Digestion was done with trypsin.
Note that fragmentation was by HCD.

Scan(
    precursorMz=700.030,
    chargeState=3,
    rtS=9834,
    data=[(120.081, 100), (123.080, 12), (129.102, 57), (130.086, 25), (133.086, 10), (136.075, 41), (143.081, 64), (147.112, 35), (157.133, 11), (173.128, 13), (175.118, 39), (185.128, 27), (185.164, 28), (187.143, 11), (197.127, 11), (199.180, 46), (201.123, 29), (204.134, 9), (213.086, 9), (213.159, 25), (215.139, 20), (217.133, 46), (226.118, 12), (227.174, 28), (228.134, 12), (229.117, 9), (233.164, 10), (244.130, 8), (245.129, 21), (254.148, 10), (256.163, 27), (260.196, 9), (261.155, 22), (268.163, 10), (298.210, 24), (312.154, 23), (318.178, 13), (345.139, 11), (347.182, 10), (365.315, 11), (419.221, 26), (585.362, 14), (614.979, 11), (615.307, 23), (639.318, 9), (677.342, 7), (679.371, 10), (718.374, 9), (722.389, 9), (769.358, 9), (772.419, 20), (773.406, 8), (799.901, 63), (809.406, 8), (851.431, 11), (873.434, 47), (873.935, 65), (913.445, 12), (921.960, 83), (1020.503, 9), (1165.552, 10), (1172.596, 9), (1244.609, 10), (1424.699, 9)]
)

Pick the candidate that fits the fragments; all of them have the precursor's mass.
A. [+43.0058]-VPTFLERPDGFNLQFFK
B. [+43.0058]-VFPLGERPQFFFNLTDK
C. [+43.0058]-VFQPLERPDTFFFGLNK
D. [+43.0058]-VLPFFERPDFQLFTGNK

Candidate D, [+43.0058]-VLPFFERPDFQLFTGNK. Matched fragment ions of the b and y series: 2 for A, 3 for B, 3 for C and 10 for D.

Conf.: near certain, 99%
Explained peaks: 120.08 -> immonium F | 129.10 -> y1-H2O | 130.09 -> y1-NH3 | 143.08 -> b1 | 147.11 -> y1 | 244.13 -> y2-NH3 | 256.16 -> b2 | 261.16 -> y2 | 318.18 -> y3 | 419.22 -> y4 | 614.98 -> y15^3 | 677.34 -> internal PFFER | 679.37 -> y6 | 799.90 -> y13^2 | 873.43 -> y14^2 | 873.94 -> y14^2+i | 913.45 -> y15-NH3^2 | 921.96 -> y15^2